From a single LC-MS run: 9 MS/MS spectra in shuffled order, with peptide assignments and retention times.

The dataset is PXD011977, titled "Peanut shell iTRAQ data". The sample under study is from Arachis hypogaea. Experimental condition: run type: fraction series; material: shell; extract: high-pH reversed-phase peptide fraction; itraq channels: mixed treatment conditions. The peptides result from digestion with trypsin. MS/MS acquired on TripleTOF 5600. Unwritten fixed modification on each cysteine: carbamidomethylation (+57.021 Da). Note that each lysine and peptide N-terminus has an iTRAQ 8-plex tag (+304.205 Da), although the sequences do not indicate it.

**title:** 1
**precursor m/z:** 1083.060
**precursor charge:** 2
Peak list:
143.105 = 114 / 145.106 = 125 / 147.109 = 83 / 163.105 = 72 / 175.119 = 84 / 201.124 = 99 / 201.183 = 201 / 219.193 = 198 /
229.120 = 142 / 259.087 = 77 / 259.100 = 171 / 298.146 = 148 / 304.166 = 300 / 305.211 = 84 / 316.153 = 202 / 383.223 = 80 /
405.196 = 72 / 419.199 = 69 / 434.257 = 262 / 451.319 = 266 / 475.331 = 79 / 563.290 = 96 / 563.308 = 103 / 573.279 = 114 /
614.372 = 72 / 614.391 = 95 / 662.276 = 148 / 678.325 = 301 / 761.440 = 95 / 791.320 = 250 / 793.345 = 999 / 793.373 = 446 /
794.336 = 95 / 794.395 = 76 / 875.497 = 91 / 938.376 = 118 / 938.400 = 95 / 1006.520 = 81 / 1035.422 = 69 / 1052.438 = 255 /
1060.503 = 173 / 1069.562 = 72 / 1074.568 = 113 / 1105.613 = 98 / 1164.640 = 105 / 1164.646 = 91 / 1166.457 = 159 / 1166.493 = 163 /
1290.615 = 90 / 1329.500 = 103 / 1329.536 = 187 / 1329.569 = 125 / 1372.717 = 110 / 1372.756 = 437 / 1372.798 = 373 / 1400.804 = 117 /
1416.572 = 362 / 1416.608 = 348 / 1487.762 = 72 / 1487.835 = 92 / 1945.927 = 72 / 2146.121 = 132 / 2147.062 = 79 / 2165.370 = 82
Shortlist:
#1 EEDDPGLVMNFYK (very strong)
Explained peaks: 451.319 is y1, 614.372 is y2, 761.440 is y3, 875.497 is y4, 1006.520 is y5, 1105.613 is y6, 1372.756 is y9, 1487.762 is y10, 434.257 is b1, 563.290 is b2, 678.325 is b3, 793.345 is b4, 1060.503 is b7, 1290.615 is b9, 305.211 is intact tag
RT: 30.0 min

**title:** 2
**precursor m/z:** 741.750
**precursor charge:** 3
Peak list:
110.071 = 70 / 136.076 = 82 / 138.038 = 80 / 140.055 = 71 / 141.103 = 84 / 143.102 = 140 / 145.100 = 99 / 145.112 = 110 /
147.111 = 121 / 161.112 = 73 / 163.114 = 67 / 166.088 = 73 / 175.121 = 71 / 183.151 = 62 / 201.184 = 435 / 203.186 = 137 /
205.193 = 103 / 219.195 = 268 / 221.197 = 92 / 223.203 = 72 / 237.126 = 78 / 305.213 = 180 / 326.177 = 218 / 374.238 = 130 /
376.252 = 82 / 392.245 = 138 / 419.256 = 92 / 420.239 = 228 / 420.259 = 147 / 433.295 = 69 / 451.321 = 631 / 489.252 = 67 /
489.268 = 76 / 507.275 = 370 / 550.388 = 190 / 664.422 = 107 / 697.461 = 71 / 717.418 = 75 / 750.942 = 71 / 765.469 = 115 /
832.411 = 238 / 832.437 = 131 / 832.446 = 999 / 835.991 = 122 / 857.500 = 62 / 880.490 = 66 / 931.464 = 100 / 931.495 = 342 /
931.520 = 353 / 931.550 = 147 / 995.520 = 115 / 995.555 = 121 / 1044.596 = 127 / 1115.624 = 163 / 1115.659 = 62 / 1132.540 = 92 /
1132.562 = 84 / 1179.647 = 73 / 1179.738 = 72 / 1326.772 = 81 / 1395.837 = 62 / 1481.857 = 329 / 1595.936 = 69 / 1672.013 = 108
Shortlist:
#1 DSPLDVIAIN[Deamidated]DTGGVK (very strong)
Explained peaks: 451.321 is y1, 550.388 is y2, 664.422 is y4, 765.469 is y5, 880.490 is y6, 995.520 is y7, 1179.647 is y9, 420.239 is b1, 507.275 is b2, 717.418 is b4, 832.437 is b5, 931.495 is b6, 1044.596 is b7, 1115.624 is b8, 374.238 is y5-H2O++, 489.268 is b2-H2O, 392.245 is a1, 305.213 is intact tag
RT: 32.6 min

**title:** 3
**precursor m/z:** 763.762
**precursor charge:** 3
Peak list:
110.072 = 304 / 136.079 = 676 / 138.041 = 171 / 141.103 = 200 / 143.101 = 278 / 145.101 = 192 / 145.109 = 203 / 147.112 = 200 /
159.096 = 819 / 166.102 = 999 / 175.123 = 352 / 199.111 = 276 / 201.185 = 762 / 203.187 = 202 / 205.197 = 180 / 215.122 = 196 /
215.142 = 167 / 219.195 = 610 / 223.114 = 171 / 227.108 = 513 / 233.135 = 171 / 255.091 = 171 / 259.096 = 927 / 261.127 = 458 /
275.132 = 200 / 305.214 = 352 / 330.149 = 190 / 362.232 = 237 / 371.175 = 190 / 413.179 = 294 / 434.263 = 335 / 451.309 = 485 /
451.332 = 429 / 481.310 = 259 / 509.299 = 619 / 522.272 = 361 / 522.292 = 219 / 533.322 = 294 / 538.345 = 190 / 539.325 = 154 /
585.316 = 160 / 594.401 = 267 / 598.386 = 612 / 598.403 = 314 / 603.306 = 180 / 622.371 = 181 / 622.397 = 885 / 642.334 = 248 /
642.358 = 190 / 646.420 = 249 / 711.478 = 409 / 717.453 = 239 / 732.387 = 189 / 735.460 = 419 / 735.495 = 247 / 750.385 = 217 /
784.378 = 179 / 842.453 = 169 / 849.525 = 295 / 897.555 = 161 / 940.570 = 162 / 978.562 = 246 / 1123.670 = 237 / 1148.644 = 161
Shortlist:
#1 GFLINETSPEWLFK (very strong)
Explained peaks: 451.309 is y1, 598.386 is y2, 711.478 is y3, 897.555 is y4, 362.232 is b1, 509.299 is b2, 622.397 is b3, 735.460 is b4, 849.525 is b5, 978.562 is b6, 717.453 is b4-H2O, 1148.644 is b8-H2O, 481.310 is a2, 594.401 is a3, 305.214 is intact tag
RT: 51.0 min

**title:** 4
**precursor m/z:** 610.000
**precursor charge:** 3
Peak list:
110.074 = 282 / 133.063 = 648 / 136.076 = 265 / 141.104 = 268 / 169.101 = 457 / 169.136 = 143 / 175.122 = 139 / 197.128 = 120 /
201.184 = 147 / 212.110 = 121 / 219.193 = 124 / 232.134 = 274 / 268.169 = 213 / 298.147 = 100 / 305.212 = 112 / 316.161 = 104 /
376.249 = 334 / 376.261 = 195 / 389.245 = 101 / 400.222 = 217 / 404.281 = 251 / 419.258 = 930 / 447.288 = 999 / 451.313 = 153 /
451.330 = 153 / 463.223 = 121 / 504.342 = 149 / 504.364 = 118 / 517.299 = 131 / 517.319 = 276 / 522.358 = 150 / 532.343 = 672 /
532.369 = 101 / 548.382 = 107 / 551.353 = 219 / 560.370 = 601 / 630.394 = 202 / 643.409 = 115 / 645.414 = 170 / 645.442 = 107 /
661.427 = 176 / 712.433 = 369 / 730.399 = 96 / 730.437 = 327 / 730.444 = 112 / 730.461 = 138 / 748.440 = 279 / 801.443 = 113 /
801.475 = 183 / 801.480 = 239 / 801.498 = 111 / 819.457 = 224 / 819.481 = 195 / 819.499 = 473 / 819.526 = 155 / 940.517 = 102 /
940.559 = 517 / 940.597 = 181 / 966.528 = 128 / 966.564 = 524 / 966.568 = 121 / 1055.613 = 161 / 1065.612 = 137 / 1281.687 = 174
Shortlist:
#1 AALTSAFVTDFPAVN (very strong)
Explained peaks: 133.063 is y1, 232.134 is y2, 400.222 is y4, 376.249 is b1, 447.288 is b2, 560.370 is b3, 661.427 is b4, 748.440 is b5, 819.481 is b6, 966.564 is b7, 1065.612 is b8, 1281.687 is b10, 643.409 is b4-H2O, 730.437 is b5-H2O, 801.475 is b6-H2O, 532.369 is a3, 463.223 is int(FVTD), 305.212 is intact tag
RT: 51.2 min

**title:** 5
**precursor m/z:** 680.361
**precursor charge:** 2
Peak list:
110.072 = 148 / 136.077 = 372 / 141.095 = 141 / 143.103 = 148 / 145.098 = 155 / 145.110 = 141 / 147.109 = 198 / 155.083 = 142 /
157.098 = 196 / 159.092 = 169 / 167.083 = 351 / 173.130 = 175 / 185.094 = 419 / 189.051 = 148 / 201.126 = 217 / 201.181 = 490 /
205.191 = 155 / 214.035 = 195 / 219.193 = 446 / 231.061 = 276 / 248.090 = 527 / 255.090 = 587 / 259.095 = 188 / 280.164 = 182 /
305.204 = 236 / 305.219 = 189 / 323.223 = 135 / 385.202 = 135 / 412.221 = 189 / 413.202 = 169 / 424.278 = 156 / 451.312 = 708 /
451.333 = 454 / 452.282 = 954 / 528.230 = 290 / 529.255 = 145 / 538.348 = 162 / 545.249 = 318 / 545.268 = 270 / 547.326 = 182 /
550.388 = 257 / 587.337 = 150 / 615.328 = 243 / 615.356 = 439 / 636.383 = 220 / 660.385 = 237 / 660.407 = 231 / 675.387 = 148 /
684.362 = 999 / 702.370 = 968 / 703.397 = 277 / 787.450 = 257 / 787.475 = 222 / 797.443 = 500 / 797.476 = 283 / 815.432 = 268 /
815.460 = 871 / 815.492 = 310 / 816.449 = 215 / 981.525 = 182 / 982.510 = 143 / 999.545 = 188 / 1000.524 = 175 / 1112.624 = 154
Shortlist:
#1 FYSLPSLND (very strong)
Explained peaks: 248.090 is y2, 545.249 is y5, 452.282 is b1, 615.356 is b2, 702.370 is b3, 815.460 is b4, 999.545 is b6, 1112.624 is b7, 231.061 is y2-NH3, 528.230 is y5-NH3, 684.362 is b3-H2O, 797.443 is b4-H2O, 981.525 is b6-H2O, 424.278 is a1, 412.221 is int(PSLN), 136.077 is immonium Y
RT: 40.8 min

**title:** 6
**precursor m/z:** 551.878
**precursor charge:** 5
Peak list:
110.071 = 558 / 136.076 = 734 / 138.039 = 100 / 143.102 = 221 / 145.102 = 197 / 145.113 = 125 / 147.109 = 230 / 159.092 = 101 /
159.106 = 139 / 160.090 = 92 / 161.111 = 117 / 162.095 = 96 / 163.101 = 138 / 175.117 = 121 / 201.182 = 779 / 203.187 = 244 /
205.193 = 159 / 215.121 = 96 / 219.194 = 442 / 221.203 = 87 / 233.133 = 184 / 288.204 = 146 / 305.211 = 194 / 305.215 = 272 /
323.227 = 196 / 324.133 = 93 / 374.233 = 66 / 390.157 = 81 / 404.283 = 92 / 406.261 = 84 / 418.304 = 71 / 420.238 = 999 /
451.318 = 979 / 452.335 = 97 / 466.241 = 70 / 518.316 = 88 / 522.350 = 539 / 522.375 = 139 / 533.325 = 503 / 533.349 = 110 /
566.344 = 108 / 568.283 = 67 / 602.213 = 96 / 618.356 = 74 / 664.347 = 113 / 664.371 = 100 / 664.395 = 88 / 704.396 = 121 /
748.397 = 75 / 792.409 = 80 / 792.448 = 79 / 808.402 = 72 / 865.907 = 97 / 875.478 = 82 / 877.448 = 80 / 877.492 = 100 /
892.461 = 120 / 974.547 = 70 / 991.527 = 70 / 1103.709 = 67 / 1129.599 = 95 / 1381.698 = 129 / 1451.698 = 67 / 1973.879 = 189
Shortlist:
#1 DIMQTVHHN[Deamidated]AYDQDPYAK (strong)
Explained peaks: 451.318 is y1, 522.350 is y2, 420.238 is b1, 533.325 is b2, 664.371 is b3, 792.409 is b4, 1129.599 is b7, 1381.698 is b9, 808.402 is b11++, 865.907 is b12++, 1973.879 is b14, 974.547 is b6-H2O, 324.133 is int(HN[Deamidated]A), 466.241 is int(QTVH), 110.071 is immonium H, 136.076 is immonium Y, 305.215 is intact tag
RT: 14.8 min

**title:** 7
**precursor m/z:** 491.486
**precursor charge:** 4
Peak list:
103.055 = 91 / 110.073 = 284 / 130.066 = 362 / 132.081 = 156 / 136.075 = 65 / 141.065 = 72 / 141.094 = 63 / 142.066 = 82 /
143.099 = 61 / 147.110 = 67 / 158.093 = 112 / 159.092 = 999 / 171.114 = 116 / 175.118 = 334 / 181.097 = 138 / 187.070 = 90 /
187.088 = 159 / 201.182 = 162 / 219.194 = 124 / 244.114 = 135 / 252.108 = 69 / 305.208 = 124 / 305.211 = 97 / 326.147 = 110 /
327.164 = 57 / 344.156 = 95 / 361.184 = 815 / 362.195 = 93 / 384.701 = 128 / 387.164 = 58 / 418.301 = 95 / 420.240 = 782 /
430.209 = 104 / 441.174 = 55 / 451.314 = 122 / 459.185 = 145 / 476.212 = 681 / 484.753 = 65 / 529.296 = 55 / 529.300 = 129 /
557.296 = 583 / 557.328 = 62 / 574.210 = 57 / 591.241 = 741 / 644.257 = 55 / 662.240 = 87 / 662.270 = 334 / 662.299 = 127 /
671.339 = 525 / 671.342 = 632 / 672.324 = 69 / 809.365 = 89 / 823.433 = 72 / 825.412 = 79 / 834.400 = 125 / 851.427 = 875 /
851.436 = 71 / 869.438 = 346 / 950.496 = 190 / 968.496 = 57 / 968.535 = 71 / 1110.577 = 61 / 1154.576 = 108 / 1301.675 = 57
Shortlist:
#1 DHNPTVWFADN[Deamidated]GER (very strong)
Explained peaks: 175.118 is y1, 361.184 is y3, 181.097 is y3++, 476.212 is y4, 591.241 is y5, 662.270 is y6, 420.240 is b1, 557.296 is b2, 671.342 is b3, 384.701 is b4++, 869.438 is b5, 968.496 is b6, 484.753 is b6++, 1154.576 is b7, 1301.675 is b8, 158.093 is y1-NH3, 344.156 is y3-NH3, 459.185 is y4-NH3, 574.210 is y5-NH3, 644.257 is y6-H2O, 327.164 is b3-H2O++, 851.427 is b5-H2O, 950.496 is b6-H2O, 529.300 is a2, 187.070 is int(AD), 252.108 is int(HN), 110.073 is immonium H, 159.092 is immonium W, 305.211 is intact tag
RT: 17.6 min

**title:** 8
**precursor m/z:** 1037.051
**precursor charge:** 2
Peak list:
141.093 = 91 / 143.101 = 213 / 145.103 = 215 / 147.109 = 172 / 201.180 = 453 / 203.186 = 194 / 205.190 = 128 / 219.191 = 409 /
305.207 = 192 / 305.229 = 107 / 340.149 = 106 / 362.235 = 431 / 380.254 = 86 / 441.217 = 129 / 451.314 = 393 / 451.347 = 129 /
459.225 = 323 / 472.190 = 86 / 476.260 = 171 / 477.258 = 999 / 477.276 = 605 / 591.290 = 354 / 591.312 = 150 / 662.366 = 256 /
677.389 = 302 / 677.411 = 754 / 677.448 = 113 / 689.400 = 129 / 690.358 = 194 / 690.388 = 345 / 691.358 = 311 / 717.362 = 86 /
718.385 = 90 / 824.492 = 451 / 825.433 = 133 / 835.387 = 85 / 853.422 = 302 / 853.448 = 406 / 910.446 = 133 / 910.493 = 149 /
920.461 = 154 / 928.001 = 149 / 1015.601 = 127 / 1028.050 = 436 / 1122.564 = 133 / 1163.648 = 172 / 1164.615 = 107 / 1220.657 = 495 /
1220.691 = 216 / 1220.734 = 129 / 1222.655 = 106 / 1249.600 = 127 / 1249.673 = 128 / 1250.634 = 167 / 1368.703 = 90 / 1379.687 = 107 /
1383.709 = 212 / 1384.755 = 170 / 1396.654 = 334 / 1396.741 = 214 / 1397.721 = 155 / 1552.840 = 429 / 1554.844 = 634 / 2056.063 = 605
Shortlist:
#1 GN[Deamidated]NVYGPNQFPEK (very strong)
Explained peaks: 451.314 is y1, 677.411 is y3, 824.492 is y4, 1163.648 is y7, 1220.657 is y8, 1383.709 is y9, 362.235 is b1, 477.258 is b2, 591.312 is b3, 853.448 is b5, 910.446 is b6, 1249.600 is b9, 1396.654 is b10, 825.433 is a5, 1028.050 is prec-H2O++
RT: 14.2 min

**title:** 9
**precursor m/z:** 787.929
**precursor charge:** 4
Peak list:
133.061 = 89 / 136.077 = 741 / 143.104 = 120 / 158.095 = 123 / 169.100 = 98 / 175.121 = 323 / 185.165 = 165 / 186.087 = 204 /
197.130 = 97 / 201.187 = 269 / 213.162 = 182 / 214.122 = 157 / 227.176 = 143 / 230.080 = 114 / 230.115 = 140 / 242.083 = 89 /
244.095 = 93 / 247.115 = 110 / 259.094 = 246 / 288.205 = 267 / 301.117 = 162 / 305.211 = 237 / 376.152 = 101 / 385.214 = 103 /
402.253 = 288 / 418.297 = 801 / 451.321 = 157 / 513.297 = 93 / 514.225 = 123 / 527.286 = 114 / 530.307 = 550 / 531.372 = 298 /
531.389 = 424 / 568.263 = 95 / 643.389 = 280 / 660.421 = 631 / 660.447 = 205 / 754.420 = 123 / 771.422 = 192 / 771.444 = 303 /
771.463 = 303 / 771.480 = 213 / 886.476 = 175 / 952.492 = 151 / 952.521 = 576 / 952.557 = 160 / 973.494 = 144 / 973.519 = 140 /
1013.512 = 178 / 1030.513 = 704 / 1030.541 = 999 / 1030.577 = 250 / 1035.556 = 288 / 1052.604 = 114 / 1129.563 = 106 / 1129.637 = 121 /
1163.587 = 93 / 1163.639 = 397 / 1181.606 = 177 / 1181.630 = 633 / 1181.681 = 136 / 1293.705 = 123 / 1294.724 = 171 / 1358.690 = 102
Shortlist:
#1 LLEEYTQILVVNADNVGSN[Deamidated]QLQNIR (very strong)
Explained peaks: 175.121 is y1, 288.205 is y2, 402.253 is y3, 530.307 is y4, 643.389 is y5, 771.444 is y6, 886.476 is y7, 973.494 is y8, 1030.541 is y9, 1358.690 is y12, 418.297 is b1, 531.389 is b2, 660.421 is b3, 952.521 is b5, 1181.630 is b7, 1294.724 is b8, 158.095 is y1-NH3, 385.214 is y3-NH3, 754.420 is y6-NH3, 1013.512 is y9-NH3, 771.463 is b4-H2O, 1035.556 is b6-H2O, 1163.639 is b7-H2O, 185.165 is int(LV-CO), 186.087 is int(NA), 213.162 is int(LV), 227.176 is int(IL), 230.080 is int(DN), 230.115 is int(TQ), 244.095 is int(N[Deamidated]Q), 259.094 is int(EE), 301.117 is int(NAD), 136.077 is immonium Y, 305.211 is intact tag
RT: 58.9 min